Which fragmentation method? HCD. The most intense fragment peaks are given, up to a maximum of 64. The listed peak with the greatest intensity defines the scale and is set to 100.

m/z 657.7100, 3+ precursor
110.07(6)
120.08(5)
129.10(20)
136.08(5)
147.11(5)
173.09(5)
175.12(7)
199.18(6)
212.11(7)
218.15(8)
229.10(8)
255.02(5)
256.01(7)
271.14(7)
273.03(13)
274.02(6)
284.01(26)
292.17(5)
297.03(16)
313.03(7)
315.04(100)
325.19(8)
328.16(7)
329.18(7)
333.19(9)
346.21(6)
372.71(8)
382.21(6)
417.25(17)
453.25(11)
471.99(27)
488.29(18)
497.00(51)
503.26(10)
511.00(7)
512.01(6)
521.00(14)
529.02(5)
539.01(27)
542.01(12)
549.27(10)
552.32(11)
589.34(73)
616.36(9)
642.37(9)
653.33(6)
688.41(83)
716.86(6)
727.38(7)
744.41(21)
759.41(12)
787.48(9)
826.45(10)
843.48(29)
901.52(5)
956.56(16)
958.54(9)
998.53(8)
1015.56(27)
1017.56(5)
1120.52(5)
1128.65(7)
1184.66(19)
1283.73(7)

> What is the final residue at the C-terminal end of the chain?
It is lysine (K).

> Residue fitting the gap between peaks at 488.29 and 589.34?
The observed gap, 101.05, agrees with the residue mass of threonine (T), 101.05.

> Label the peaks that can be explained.
147.11 → y1 +K
218.15 → y2 +A
346.21 → y3 +Q
417.25 → y4 +A
488.29 → y5 +A
589.34 → y6 +T
688.41 → y7 +V
787.48 → y8 +V
901.52 → y9 +N
958.54 → y10 +G
1015.56 → y11 +G
1128.65 → y12 +I
292.17 → b2 +KY
503.26 → b4 +PN
616.36 → b5 +L
744.41 → b6 +Q
372.71 → b6++
843.48 → b7 +V
956.56 → b8 +I
1184.66 → b11 +GGN
1283.73 → b12 +V
642.37 → b12++
129.10 → y1-H2O
329.18 → y3-NH3
998.53 → y11-NH3
727.38 → b6-NH3
826.45 → b7-NH3
173.09 → internal TA
212.11 → internal PN
229.10 → internal GGN
271.14 → internal GNV
325.19 → internal PNL
328.16 → internal GGNV
453.25 → internal PNLQ
552.32 → internal PNLQV
136.08 → Imm-Y

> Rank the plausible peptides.
- KYPNLQVIGGNVVTAAQAK (99%)